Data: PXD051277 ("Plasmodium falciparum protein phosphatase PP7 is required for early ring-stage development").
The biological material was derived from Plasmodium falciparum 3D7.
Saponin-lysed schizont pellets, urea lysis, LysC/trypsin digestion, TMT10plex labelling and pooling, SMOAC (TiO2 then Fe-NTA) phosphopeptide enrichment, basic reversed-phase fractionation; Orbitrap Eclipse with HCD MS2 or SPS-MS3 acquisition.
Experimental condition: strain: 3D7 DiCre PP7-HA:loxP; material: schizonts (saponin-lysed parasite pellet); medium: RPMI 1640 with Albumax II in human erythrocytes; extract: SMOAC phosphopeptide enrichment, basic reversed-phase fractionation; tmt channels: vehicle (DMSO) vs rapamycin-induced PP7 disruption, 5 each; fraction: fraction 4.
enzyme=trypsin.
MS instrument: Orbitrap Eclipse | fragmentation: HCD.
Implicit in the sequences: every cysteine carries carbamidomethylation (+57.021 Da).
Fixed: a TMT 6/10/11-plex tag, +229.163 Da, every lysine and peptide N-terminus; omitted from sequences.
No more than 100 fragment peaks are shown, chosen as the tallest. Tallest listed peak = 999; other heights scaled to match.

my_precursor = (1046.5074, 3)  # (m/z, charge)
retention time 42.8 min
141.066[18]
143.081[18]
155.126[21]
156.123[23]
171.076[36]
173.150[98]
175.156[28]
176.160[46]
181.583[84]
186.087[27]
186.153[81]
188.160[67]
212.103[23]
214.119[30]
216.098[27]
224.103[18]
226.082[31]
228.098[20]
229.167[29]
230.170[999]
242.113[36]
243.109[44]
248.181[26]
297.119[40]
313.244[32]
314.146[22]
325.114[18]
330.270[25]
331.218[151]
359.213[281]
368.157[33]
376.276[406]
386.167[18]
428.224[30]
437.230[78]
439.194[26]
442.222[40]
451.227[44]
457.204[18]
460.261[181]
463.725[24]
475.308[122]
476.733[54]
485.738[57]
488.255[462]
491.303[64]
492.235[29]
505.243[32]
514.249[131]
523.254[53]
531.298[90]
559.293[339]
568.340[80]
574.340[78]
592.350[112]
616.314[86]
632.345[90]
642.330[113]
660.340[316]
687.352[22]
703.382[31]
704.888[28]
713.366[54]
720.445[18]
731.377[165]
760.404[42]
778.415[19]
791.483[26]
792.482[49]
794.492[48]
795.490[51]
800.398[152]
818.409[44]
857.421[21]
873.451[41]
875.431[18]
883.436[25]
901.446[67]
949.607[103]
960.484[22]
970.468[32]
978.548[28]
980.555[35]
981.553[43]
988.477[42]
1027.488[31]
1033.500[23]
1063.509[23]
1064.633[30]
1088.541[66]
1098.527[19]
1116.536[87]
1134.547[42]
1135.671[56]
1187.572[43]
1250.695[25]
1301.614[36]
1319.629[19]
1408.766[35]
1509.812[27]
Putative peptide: EEATASTSGAANQT[+79.9663]TGTDADKTDK
Confidence: leaning
Other candidates: EEATAST[+79.9663]SGAANQTTGTDADKTDK, doubtful; EEATASTS[+79.9663]GAANQTTGTDADKTDK, doubtful; EEATASTSGAANQTT[+79.9663]GTDADKTDK, doubtful
Localization is not certain.
Species: Plasmodium falciparum
Peaks accounted for (first sequence):
143.081: internal-AA
186.087: internal-AN
216.098: internal-SGA
230.170: whole tag
243.109: internal-NQ
314.146: internal-ANQ
331.218: a1
359.213: b1
376.276: y1
460.261: a2
475.308: y4(2+)
488.255: b2
491.303: y2
531.298: a3
559.293: b3
568.340: y6(2+)
574.340: y3-H2O
592.350: y3
632.345: a4
642.330: b4-H2O
660.340: b4
703.382: a5
704.888: y9(2+)
713.366: b5-H2O
731.377: b5
800.398: b6-H2O
818.409: b6
901.446: b7-H2O
949.607: y4
988.477: b8-H2O
1063.509: b9
1064.633: y5
1116.536: b10-H2O
1134.547: b10
1135.671: y6
1187.572: b11-H2O
1250.695: y7
1301.614: b12-H2O
1319.629: b12
1408.766: y9
1509.812: y10